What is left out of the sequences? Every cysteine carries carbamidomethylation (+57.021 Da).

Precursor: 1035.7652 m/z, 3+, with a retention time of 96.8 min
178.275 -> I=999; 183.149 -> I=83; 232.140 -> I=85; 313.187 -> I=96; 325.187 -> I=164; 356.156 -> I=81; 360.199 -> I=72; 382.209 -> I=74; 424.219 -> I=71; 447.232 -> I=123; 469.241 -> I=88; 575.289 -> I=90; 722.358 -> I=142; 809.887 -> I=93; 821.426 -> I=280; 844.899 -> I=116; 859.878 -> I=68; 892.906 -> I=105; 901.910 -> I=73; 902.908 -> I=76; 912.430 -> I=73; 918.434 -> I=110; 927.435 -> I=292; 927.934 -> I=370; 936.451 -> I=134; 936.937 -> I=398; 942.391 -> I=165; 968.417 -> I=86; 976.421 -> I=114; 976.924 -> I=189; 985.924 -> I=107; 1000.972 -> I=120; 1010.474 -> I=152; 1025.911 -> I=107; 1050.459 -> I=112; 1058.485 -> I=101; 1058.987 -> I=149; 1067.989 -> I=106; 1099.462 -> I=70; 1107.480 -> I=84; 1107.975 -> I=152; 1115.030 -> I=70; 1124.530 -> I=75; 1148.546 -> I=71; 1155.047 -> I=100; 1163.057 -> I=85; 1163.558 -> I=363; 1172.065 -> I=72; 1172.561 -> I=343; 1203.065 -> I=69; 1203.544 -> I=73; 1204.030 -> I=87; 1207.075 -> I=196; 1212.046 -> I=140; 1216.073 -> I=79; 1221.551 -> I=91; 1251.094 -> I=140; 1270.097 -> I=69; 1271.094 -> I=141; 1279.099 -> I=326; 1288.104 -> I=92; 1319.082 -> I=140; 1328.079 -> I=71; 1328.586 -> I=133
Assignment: AAIGSS(+79.97)PLNFPSS(+79.97)SQRQNS(+79.97)DVFQSQGR (15%); else AAIGSS(+79.97)PLNFPSS(+79.97)S(+79.97)QRQNSDVFQSQGR (10%); else AAIGSS(+79.97)PLNFPS(+79.97)SSQRQNS(+79.97)DVFQSQGR (10%); else AAIGSSPLNFPS(+79.97)S(+79.97)SQRQNS(+79.97)DVFQSQGR (10%)
Neutral mass: 3104.274 Da
Explained peaks, taking the likeliest candidate: 232.140 -> y2+ | 313.187 -> b4+ | 360.199 -> y3+ | 382.209 -> b5-H2O+ | 447.232 -> y4+ | 469.241 -> b6-H3PO4+ | 575.289 -> y5+ | 722.358 -> y6+ | 809.887 -> y14-H3PO4++ | 821.426 -> y7+ | 936.451 -> y8+ | 1025.911 -> y17-NH3++

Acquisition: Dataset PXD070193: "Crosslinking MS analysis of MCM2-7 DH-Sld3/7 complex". Organism of origin: Saccharomyces cerevisiae. Conditions of this sample: run type: fraction series; material: purified MCM2-7 double hexamer-Sld3/Sld7 protein complex; treatment: BS3 crosslinking; dose: 5 mM BS3; extract: tryptic peptides, size exclusion enriched crosslinked peptides; fraction: SEC fraction 10. Protease used: trypsin. Instrument: Orbitrap Fusion Lumos.